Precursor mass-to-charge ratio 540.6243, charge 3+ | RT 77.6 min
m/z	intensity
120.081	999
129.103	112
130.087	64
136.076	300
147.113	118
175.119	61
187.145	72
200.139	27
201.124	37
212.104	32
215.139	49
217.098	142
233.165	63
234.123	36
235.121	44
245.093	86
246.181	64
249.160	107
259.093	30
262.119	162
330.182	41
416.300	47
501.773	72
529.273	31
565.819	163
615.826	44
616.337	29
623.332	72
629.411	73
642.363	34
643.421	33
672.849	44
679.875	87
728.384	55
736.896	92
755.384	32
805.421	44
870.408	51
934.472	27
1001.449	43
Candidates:
* FNLDTREDNVIRK [confident, 99%]
Elemental formula: C69H114N22O23 | Precursor mass error: +5.1 ppm | Intensity explained: 58% | From protein: Integrin alpha-6 (ITGA6, P23229) | Residues: 24-36 | Observed mass: 1618.851 Da | Order not shown by the fragments: T5-D8, N9-V10, I11-R12
Explained peaks: {"y1": 147.113, "y3": 416.300, "y5": 629.411, "y9++": 565.819, "y10++": 623.332, "y11++": 679.875, "y12++": 736.896, "b2": 262.119, "y1-H2O": 129.103, "y1-NH3": 130.087, "y3-NH3++": 200.139, "b2-NH3": 245.093, "a2": 234.123, "imm. F": 120.081}

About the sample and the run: The sample is from Homo sapiens. Experimental condition: material: cell line; strain: HEYA8. The experiment used HCD for fragmentation.